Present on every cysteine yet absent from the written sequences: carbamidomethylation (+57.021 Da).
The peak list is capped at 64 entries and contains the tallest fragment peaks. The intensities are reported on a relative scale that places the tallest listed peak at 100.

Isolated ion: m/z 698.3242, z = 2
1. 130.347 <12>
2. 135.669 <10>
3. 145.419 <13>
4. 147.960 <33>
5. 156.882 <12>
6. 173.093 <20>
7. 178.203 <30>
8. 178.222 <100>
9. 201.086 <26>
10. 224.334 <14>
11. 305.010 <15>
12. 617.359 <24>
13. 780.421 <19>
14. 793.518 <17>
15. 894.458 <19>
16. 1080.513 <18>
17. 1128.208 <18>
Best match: AEDGENYDIK[GG]K 80%; AEDGENYDIKK[GG] 20%
Protein match: Tubulin-specific chaperone A (TBCA, O75347)
Neutral mass: 1394.634 Da
Interpreted peaks for the first candidate:
ion	m/z
a2	173.093
b2	201.086
y4	617.359
y5	780.421
y6	894.458
y8	1080.513

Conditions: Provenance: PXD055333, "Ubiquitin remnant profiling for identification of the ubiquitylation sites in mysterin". The sample material stems from Homo sapiens. The sample: strain: HEK293T; material: cells; genotype: mysterin wild type overexpression; extract: K-ε-GG ubiquitin remnant peptide enrichment. The digestion used trypsin. Instrument and fragmentation method: Orbitrap Fusion Lumos, HCD.